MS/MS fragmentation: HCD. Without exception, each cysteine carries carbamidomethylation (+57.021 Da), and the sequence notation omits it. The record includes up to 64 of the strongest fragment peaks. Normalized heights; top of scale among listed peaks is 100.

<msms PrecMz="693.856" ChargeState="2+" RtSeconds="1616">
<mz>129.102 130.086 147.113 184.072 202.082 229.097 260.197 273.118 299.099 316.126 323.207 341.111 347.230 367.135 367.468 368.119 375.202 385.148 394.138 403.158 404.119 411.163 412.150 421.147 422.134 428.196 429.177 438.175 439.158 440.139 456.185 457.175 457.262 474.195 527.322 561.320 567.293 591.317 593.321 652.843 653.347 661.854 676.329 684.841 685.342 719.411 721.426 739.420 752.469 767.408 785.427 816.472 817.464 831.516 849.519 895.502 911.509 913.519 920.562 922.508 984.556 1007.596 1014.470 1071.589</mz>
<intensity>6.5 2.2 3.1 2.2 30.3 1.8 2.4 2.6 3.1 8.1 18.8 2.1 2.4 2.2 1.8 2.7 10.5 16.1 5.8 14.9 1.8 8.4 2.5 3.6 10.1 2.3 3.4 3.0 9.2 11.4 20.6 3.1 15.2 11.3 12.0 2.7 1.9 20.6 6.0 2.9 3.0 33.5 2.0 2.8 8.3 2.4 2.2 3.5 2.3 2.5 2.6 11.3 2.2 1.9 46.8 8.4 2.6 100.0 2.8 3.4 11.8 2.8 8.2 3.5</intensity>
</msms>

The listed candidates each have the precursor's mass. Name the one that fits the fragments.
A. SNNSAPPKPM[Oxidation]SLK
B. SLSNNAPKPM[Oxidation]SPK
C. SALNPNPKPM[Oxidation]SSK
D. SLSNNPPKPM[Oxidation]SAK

Final answer: A, SNNSAPPKPM[Oxidation]SLK. b and y ions that find a matching peak: 15 for A, 1 for B, 1 for C and 1 for D.

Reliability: 0.99
Marked peaks:
m/z 913.519: y8+
m/z 849.519: y8-CH4SO+
m/z 661.854: p-CH4SO++
m/z 202.082: b2+
m/z 456.185: b5-H2O+
m/z 591.317: y5+
m/z 323.207: internal PPK
m/z 385.148: b4-H2O+
m/z 457.262: y8++
m/z 403.158: b4+
m/z 527.322: y5-CH4SO+
m/z 984.556: y9+
m/z 474.195: b5+
m/z 816.472: y7+
m/z 895.502: y8-H2O+
m/z 685.342: p-NH3++
m/z 316.126: b3+
m/z 129.102: y1-H2O+
m/z 593.321: y11++
m/z 1071.589: y10+
m/z 147.113: y1+
m/z 299.099: b3-NH3+
m/z 1007.596: y10-CH4SO+
m/z 920.562: y9-CH4SO+
m/z 561.320: y11-CH4SO++
m/z 273.118: internal NSA
m/z 719.411: y6+
m/z 260.197: y2+
m/z 347.230: y3+
m/z 752.469: y7-CH4SO+
m/z 130.086: y1-NH3+
m/z 184.072: b2-H2O+
m/z 567.293: internal PPKPM[Oxidation]